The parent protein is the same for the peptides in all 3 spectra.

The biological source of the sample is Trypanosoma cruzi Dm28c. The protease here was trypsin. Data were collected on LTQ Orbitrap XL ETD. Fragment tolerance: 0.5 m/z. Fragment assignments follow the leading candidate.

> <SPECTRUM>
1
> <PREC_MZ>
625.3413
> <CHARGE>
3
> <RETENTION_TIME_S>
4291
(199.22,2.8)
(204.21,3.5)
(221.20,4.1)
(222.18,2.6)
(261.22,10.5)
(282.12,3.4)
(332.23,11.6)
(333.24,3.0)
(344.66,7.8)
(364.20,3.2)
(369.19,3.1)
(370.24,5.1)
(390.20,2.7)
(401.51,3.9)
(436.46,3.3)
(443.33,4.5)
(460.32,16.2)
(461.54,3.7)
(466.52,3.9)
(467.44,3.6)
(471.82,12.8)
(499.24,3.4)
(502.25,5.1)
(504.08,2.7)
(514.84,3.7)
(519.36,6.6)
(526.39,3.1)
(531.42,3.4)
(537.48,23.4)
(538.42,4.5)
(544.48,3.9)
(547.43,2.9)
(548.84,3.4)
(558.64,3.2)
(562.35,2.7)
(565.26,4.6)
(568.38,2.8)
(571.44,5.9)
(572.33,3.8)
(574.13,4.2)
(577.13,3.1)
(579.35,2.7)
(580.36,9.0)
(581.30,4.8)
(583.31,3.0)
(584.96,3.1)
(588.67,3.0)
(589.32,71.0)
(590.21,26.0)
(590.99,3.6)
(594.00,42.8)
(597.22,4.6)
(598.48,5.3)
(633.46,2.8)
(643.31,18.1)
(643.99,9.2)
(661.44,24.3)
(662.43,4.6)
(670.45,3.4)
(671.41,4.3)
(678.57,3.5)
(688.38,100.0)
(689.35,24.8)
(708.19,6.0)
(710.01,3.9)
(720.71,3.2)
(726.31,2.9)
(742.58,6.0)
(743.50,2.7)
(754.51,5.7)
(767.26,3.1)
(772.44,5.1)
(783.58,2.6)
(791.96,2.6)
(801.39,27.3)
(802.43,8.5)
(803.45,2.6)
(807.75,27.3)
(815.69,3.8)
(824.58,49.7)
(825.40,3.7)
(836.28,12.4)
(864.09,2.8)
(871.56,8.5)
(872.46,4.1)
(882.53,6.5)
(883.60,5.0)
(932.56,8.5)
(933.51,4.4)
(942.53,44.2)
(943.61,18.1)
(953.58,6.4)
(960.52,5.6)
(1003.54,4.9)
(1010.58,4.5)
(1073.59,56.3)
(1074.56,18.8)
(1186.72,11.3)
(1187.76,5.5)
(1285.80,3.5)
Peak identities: 204.21 = y_2 +GK; 261.22 = y_3 +G; 332.23 = y_4 +A; 460.32 = y_5 +Q; 589.32 = y_6 +E; 688.38 = y_7 +V; 801.39 = y_8 +L; 932.56 = y_9 +M; 1003.54 = y_10 +A; 678.57 = y_14++; 824.58 = y_16++ +YE; 390.20 = b_3 +LLY; 519.36 = b_4 +E; 661.44 = b_6 +AA; 871.56 = b_8 +PL; 942.53 = b_9 +A; 471.82 = b_9++; 1073.59 = b_10 +M; 537.48 = b_10++; 1186.72 = b_11 +L; 594.00 = b_11++; 1285.80 = b_12 +V; 807.75 = b_15++ +EQA; 836.28 = b_16++ +G; 671.41 = y_7-NH3; 199.22 = a_2; 590.21 = y_6 isotope; 662.43 = b_6 isotope; 689.35 = y_7 isotope; 802.43 = y_8 isotope; 872.46 = b_8 isotope; 933.51 = y_9 isotope; 943.61 = b_9 isotope; 1074.56 = b_10 isotope; 1187.76 = b_11 isotope
Putative peptide: LLYEAAPLAMLVEQAGGK
How sure: 99%

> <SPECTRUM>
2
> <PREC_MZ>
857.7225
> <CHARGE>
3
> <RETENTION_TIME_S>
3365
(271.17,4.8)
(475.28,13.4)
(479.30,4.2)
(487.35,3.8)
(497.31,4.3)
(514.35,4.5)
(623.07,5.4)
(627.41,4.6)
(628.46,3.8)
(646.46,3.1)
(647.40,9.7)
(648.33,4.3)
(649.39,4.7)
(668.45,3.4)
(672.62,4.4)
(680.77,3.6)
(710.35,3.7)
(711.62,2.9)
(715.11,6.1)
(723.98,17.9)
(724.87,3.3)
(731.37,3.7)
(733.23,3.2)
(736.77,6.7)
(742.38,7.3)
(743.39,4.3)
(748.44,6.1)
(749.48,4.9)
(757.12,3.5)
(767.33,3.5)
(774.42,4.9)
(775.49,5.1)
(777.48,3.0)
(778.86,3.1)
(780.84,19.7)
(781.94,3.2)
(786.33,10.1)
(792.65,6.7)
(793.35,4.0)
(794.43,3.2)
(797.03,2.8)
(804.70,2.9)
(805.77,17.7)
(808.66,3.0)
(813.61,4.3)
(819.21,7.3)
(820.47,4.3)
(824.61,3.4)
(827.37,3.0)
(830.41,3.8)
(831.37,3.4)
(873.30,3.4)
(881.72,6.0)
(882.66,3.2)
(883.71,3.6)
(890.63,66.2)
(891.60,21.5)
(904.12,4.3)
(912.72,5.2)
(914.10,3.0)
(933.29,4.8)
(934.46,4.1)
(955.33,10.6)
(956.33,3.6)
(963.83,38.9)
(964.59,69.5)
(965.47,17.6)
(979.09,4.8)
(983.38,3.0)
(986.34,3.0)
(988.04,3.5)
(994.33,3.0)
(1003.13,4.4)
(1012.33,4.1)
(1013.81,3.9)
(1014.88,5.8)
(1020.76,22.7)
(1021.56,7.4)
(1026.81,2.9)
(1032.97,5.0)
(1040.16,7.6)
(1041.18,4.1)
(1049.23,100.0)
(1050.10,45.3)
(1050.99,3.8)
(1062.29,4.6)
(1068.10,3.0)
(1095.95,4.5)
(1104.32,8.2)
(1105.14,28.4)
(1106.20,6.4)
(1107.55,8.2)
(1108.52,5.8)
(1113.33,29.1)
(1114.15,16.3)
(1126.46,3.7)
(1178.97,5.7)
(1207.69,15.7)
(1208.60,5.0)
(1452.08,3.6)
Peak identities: 647.40 = y_6; 748.44 = y_7 +T; 1107.55 = y_11; 780.84 = y_15++; 890.63 = y_17++ +GY; 963.83 = y_18++ +F; 1020.76 = y_19++ +L; 1113.33 = y_21++ +QG; 786.33 = y_22+++ +M; 731.37 = y_7-NH3; 1104.32 = y_21-H2O++; 774.42 = b_8-H2O; 475.28 = y_4 or b_5; 723.98 = y_14++ or b_14-H2O++; 955.33 = y_18-H2O++ or y_18-NH3++; 1049.23 = y_20++ or b_21++; 648.33 = y_6 isotope
Putative peptide: SAGMQGLFGYLSDHSSNATGDTQAR
How sure: 99%

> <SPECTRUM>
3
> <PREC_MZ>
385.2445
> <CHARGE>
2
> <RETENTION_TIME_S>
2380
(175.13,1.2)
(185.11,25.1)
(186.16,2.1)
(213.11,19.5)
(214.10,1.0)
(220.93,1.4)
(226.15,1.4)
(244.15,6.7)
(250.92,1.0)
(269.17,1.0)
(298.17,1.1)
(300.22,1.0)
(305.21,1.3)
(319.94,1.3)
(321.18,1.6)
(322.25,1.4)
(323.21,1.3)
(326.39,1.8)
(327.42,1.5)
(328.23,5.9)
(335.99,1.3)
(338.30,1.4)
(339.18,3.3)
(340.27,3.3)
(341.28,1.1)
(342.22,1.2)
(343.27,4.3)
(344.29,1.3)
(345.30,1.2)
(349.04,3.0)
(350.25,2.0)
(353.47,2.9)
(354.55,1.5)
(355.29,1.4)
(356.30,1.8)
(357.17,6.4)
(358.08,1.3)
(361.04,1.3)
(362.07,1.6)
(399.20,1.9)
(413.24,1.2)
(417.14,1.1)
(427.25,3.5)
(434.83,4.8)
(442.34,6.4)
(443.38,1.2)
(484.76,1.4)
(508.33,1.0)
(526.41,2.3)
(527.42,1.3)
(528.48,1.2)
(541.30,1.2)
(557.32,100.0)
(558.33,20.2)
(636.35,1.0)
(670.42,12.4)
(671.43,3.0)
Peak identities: 244.15 = y_2 +PK; 343.27 = y_3 +V; 442.34 = y_4 +V; 557.32 = y_5 +D; 670.42 = y_6 +L; 213.11 = b_2 +VL; 328.23 = b_3 +D; 427.25 = b_4 +V; 526.41 = b_5 +V; 185.11 = a_2; 443.38 = y_4 isotope; 558.33 = y_5 isotope; 671.43 = y_6 isotope
Putative peptide: VLDVVPK
How sure: 99%

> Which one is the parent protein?
fructose-bisphosphatase (TCDM_05648, V5AY67).

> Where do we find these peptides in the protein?
SAGMQGLFGYLSDHSSNATGDTQAR (47-71), LLYEAAPLAMLVEQAGGK (279-296), VLDVVPK (304-310).

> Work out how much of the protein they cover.
In residues: 50 of 344, or 15%.